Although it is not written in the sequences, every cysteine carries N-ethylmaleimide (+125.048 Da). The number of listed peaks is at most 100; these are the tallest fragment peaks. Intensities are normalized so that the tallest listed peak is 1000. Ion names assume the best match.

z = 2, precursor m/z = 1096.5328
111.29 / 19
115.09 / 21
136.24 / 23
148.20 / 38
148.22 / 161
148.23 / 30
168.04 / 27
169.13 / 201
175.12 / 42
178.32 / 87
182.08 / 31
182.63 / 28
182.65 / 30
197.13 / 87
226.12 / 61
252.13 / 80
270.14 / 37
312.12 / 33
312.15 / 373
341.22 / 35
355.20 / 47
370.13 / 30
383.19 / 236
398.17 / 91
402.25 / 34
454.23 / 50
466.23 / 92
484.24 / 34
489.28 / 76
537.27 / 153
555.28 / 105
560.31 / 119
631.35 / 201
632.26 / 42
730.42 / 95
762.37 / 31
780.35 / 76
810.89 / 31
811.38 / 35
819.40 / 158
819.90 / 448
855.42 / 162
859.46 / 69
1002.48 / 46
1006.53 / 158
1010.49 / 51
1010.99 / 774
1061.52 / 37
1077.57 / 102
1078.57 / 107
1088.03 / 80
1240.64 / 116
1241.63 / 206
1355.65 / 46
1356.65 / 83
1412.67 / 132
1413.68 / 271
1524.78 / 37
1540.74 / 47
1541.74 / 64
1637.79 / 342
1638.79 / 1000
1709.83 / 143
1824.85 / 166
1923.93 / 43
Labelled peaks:
175.12 y1+ +R
402.25 y3+ +NL
489.28 y4+ +S
560.31 y5+ +A
631.35 y6+ +A
730.42 y7+ +V
859.46 y8+ +E
1006.53 y9+ +F
1077.57 y10+ +A
1240.64 y11+ +Y
1355.65 y12+ +D
1412.67 y13+ +G
1540.74 y14+ +Q
1637.79 y15+ +P
819.40 y15++
1010.49 y19++
484.24 b5+
555.28 b6+ +A
810.89 y15-NH3++
252.13 b3-H2O+
466.23 b5-H2O+
537.27 b6-H2O+
762.37 b8-H2O+
1088.03 precursor-NH3++
312.15 internal PVD
383.19 internal PVDA
398.17 internal PQGD
1078.57 y10+ isotope
1541.74 y14+ isotope
Interpretation: ATPVDAPQGDYAFEVAASNLR (confidence 99%)
Modified residues: none
Formula: C96H146N26O33
Calculated monoisotopic mass: 2191.0546 Da
Precursor error: -1.6 ppm
Share of listed intensity explained: 41%
Cleavages seen: 16 of 20
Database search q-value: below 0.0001
Residues the ladder does not order: A1-T2, P3-D5, N19-L20

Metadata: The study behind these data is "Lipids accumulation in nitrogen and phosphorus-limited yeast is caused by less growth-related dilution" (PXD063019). The study's record names Yarrowia lipolytica and Rhodotorula toruloides. The study tests whether lipid accumulation in nitrogen- or phosphorus-limited oleaginous yeasts comes from higher lipid biosynthetic flux or from less dilution by growth, using 13C-glucose tracing and quantitative proteomics in Rhodotorula toruloides and Yarrowia lipolytica. These runs are label-free, absolute-quantification proteomics of R. toruloides lysate spiked with the UPS2 standard and fractionated by reverse-phase HPLC. Experimental condition: strain: IFO0880; material: cells; method: label-free data-dependent acquisition, Orbitrap Fusion Lumos. For digestion, trypsin was used. The peptide ions were fragmented by HCD.